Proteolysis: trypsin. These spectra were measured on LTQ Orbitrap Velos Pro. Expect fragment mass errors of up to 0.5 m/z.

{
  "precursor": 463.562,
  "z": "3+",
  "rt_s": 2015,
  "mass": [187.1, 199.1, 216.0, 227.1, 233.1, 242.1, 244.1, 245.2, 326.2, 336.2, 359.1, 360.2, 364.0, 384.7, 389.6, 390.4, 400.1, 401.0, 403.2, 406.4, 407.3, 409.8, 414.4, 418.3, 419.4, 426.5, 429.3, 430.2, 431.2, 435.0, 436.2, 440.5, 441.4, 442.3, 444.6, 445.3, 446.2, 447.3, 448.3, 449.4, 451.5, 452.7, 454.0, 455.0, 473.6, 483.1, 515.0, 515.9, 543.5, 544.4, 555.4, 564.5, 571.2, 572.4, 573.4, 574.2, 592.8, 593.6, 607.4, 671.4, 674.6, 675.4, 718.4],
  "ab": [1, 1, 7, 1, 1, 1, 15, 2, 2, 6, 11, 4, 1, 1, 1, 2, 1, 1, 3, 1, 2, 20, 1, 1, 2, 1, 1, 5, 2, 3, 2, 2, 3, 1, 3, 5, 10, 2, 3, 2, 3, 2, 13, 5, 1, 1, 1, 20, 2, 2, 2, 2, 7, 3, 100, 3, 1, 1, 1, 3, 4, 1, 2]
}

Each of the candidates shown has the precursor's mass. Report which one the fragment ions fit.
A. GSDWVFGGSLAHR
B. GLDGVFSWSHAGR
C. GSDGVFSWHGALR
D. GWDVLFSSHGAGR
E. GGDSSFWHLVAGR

GWDVLFSSHGAGR, choice D. Number of matched b and y ions: 2 for A, 5 for B, 3 for C, 13 for D and 4 for E.

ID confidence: 98%
Peak annotations:
| m/z | ion |
|---|---|
| 216.0 | a2 |
| 244.1 | b2 |
| 336.2 | y7^2 |
| 359.1 | b3 |
| 403.2 | b7^2 |
| 409.8 | y8^2 |
| 430.2 | a4 |
| 515.9 | y10^2 |
| 571.2 | b5 |
| 572.4 | b5 isotope |
| 573.4 | y11^2 |
| 671.4 | y7 |